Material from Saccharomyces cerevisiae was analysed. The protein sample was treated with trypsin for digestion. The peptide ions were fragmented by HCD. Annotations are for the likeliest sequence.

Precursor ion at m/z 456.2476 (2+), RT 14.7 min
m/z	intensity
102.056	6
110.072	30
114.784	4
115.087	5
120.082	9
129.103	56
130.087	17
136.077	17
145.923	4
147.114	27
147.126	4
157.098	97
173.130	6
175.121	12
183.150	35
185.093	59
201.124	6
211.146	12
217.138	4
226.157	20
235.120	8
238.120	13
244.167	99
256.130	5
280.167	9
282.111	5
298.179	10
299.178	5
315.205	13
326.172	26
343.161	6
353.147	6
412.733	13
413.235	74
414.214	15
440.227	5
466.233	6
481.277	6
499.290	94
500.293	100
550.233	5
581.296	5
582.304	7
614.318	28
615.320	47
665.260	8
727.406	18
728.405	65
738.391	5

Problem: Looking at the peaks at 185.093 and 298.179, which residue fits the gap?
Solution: Here the gap is 113.086, a match for leucine or isoleucine (L/I) with its residue mass of 113.084.

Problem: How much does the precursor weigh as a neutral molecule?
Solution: 910.481 Da, i.e. (m/z − 1.00728) × 2.

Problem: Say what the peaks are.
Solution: 147.114 (y1), 244.167 (y2), 315.205 (y3), 499.290 (y5), 614.318 (y6), 727.406 (y7), 412.733 (y8++), 185.093 (b2), 298.179 (b3), 129.103 (y1-H2O), 130.087 (y1-NH3), 226.157 (y2-H2O), 481.277 (y5-H2O), 280.167 (b3-H2O), 157.098 (a2), 183.150 (internal PL-CO), 211.146 (internal PL), 238.120 (internal PSA-H2O), 256.130 (internal PSA), 326.172 (internal PLD), 581.296 (internal PLDPSA)

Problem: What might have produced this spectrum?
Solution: SPLDPSAPK (prob. 99%)